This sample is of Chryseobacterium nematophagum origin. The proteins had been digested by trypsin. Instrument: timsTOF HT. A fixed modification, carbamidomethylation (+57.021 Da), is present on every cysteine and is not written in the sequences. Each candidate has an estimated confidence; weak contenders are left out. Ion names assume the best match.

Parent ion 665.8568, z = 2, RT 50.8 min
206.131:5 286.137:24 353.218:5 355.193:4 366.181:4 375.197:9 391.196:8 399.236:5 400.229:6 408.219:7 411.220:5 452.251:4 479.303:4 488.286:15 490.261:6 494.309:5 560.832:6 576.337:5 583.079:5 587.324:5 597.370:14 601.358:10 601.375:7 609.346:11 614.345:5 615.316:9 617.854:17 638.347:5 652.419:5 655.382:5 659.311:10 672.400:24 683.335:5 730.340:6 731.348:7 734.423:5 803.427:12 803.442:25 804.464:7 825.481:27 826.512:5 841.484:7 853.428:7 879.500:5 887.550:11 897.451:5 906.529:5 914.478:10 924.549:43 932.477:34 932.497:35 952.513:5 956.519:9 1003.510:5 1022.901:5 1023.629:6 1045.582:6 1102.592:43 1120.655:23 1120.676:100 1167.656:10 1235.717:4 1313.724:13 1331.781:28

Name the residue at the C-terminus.
K, lysine.

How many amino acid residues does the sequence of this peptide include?
It has 12 residues.

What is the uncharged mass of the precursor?
In daltons, 1329.699, from (m/z − 1.00728) × 2.

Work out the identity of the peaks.
375.20 y3 +NNK
488.29 y4 +L
601.38 y5 +L
672.40 y6 +A
803.44 y7 +M
932.48 y8 +E
1045.58 y9 +L
1102.59 y10 +G
286.14 b3 +DLG
659.31 b6 +LEM
730.34 b7 +A
956.52 b9 +LL
655.38 y6-NH3
914.48 y8-H2O

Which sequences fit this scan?
DLGLEMALLNNK
ID confidence: very high, 99%
Lower-ranked matches: none found

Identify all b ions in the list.
b3, b6, b7 and b9.

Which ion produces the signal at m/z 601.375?
The peak at m/z 601.375 belongs to y5, i.e. the last 5 residues (LLNNK), charge 1+.

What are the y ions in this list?
y3, y4, y5, y6, y7, y8, y9 and y10.

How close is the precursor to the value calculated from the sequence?
The mass error is +2.1 ppm, as the calculated m/z is 665.8554.